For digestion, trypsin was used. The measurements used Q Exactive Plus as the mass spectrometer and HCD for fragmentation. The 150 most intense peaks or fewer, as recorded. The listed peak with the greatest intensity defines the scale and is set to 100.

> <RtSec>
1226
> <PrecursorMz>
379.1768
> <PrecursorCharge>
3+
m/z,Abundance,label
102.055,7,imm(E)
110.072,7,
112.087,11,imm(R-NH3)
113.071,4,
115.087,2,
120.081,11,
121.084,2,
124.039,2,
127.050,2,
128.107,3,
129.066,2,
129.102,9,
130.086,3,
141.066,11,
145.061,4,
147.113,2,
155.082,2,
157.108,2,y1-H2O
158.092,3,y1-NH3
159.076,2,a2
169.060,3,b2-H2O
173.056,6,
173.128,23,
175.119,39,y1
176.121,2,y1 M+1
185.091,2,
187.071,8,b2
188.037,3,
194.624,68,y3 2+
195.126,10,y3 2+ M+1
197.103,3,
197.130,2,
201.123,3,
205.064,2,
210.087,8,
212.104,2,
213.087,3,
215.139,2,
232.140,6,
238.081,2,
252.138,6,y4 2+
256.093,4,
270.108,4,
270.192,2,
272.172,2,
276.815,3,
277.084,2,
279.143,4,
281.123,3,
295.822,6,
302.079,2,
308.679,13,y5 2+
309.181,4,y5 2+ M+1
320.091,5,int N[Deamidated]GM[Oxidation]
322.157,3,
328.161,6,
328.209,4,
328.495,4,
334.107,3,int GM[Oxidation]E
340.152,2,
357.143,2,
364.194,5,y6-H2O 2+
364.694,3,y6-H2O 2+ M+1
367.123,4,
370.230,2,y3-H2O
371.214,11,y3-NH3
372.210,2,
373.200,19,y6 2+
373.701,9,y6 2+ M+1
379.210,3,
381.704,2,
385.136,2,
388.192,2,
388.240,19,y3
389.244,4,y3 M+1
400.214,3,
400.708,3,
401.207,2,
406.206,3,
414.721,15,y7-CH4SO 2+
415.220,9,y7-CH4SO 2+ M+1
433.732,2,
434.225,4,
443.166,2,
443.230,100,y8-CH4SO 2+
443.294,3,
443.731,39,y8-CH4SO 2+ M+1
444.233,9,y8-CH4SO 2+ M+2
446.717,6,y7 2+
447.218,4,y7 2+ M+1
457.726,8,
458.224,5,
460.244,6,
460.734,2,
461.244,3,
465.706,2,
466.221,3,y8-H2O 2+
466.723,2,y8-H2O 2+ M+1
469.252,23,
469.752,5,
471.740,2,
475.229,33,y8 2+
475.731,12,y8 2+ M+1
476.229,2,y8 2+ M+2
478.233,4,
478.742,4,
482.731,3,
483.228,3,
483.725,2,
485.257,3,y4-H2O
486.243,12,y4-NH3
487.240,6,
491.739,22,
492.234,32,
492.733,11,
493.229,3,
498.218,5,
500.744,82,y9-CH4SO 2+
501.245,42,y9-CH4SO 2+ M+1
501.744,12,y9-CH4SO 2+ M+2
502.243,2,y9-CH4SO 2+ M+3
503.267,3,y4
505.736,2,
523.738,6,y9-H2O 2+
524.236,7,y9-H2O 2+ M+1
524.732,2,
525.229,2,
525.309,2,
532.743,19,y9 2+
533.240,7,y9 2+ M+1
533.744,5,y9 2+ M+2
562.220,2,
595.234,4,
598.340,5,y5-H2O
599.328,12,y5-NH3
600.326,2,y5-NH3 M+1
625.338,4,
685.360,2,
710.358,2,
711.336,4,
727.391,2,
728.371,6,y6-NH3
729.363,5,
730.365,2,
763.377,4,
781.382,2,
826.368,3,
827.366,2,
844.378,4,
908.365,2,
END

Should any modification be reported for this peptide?
Yes. Reportable: deamidation on N2 and oxidation on M4.

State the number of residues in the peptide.
The peptide has 10 residues.

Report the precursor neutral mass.
The m/z less the proton mass (1.00728), all multiplied by 3, is 1134.509 Da.

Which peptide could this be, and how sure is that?
AN[Deamidated]GM[Oxidation]ELDGRR
Posterior probability: 99%